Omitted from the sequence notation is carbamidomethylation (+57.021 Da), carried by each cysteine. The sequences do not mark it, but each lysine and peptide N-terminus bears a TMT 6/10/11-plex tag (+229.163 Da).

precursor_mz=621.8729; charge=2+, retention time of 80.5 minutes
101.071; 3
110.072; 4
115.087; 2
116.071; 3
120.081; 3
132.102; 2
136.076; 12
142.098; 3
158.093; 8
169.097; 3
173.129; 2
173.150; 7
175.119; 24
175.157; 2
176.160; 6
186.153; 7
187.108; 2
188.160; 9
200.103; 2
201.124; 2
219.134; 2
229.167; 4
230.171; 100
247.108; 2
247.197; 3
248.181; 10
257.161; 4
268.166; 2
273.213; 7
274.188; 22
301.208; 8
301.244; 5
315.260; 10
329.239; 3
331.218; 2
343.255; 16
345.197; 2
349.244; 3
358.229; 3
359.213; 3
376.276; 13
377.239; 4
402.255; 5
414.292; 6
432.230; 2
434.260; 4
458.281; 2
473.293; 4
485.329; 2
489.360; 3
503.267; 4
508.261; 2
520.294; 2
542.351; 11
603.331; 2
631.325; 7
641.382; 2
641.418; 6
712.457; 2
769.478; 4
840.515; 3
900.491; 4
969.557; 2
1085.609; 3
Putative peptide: LAQVAGAEVR
Confidence: 0.99
Modified residues: only the fixed ones
Molecular formula: C51[13C]4H96N15[15N]O16
Monoisotopic mass: 1241.7295 Da
Error: +1.4 ppm
Backbone bonds with an ion: 9 of 9
Protein match: Calponin-homology (CH) domain-containing protein (EMIHUDRAFT_448230, R1E1H8)
Taxon: Emiliania huxleyi
Measured neutral mass: 1241.731 Da
Explained peaks:
175.119: y1
274.188: y2
900.491: y9
343.255: b1
414.292: b2
542.351: b3
641.418: b4
712.457: b5
769.478: b6
840.515: b7
969.557: b8
158.093: y1-NH3
257.161: y2-NH3
315.260: a1
200.103: int(AGA)
101.071: Q immonium
230.171: whole tag

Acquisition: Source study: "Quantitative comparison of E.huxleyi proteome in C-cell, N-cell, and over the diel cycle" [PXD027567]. The sample was sourced from Emiliania huxleyi. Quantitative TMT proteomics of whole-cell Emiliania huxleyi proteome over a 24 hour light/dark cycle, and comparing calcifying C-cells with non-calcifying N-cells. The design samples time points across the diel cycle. Proteolysis was carried out with trypsin. Spectra were acquired by HCD fragmentation; the instrument was Q Exactive HF.